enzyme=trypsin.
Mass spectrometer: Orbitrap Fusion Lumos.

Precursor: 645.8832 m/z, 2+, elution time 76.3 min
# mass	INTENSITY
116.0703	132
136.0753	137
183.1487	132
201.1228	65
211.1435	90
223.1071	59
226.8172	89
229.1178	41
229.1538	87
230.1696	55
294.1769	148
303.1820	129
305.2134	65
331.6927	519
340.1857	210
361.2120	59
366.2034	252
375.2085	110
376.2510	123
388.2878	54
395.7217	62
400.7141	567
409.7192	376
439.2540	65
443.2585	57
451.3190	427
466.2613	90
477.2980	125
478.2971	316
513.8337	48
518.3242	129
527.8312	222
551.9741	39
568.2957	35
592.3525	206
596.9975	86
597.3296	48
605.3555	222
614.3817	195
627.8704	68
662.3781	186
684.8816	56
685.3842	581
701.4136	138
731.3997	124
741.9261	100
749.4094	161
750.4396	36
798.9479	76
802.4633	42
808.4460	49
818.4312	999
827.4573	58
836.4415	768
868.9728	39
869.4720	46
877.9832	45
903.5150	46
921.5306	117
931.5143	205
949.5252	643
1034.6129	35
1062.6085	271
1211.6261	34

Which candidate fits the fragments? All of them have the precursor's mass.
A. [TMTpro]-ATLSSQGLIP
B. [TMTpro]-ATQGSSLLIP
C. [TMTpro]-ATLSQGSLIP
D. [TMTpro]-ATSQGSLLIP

The peptide is [TMTpro]-ATQGSSLLIP (B). Matched fragment ions of the b and y series: 6 for A, 10 for B, 6 for C and 8 for D.

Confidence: 99%
Explained peaks:
116.07: y1
211.14: y2-H2O
229.15: y2
305.21: cleaved tag
376.25: b1
477.30: b2
605.36: b3
662.38: b4
731.40: b5-H2O
749.41: b5
808.45: a6
818.43: b6-H2O
836.44: b6
921.53: a7
931.51: b7-H2O
949.53: b7
1034.61: a8
1062.61: b8